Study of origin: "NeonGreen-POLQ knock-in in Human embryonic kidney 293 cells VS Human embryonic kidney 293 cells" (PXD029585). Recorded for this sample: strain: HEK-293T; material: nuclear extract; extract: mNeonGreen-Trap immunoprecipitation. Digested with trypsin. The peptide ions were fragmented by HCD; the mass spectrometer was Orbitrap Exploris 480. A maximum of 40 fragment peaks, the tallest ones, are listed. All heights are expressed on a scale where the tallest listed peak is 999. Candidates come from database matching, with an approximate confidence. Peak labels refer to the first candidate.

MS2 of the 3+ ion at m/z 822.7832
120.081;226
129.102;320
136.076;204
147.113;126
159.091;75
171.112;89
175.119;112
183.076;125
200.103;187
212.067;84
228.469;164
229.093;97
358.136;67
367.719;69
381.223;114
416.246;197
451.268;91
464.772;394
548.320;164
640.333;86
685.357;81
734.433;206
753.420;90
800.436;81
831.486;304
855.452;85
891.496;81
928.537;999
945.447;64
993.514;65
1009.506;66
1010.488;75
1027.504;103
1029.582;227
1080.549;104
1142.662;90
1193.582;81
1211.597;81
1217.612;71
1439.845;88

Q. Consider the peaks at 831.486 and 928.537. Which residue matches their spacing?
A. The step is 97.051; proline (P) has residue mass 97.053 and matches it.

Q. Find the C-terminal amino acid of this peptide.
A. Residue: lysine (K).

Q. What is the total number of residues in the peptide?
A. Residues: 25.

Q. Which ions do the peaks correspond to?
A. 129.10 [y1-H2O] | 147.11 [y1] | 171.11 [int LG] | 183.08 [b2-NH3] | 200.10 [b2] | 367.72 [y7²⁺] | 381.22 [y3] | 416.25 [y8²⁺] | 451.27 [int PPGAK] | 464.77 [y9²⁺] | 548.32 [int PPPGAK] | 685.36 [b7] | 734.43 [y7] | 831.49 [y8] | 855.45 [b9] | 891.50 [y18²⁺] | 928.54 [y9] | 1009.51 [b11-H2O] | 1010.49 [b11-NH3] | 1027.50 [b11] | 1029.58 [y10] | 1142.66 [y11] | 1193.58 [b13-H2O] | 1211.60 [b13] | 1439.85 [y14]

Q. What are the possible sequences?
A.
* AQGDSLLGLGDPSLLTPPPGAKPHK [99%]

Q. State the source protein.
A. Zinc finger protein 629 (ZNF629, Q9UEG4), residues 546 to 570.

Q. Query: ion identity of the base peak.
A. That peak, m/z 928.537, is y9: the last 9 residues (PPPGAKPHK), charge 1+.